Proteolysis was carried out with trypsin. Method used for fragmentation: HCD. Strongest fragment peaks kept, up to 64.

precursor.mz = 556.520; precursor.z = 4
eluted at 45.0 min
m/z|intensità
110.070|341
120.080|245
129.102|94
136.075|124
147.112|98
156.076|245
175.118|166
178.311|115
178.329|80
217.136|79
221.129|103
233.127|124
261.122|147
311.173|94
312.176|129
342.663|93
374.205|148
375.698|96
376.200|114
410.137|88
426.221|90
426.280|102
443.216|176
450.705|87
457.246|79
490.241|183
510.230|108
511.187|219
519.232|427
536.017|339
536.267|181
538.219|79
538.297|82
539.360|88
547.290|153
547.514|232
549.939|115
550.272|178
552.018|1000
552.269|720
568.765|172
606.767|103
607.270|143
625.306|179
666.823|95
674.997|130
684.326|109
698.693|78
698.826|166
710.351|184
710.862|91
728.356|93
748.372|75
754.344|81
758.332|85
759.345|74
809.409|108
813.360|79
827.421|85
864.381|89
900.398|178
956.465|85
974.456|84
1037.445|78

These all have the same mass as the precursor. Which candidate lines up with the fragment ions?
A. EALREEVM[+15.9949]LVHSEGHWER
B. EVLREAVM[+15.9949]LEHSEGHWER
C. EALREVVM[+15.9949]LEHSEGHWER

Which one? A, EALREEVM[+15.9949]LVHSEGHWER.

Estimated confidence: almost certain
Annotation:
552.018 prec-H2O^4+
552.269 prec-NH3^4+
519.232 y8^2+
110.070 imm(H)
710.351 b6-H2O
490.241 y3
625.306 y10^2+
900.398 y7
568.765 y9^2+
698.826 y11^2+
175.118 y1
674.997 y16^3+
684.326 y5
809.409 b7-H2O
510.230 y8-H2O^2+
666.823 y11-CH4SO^2+
728.356 b6
342.663 y5^2+
450.705 y7^2+
827.421 b7
956.465 b8-H2O
974.456 b8
813.360 y6
1037.445 y8
748.372 y12^2+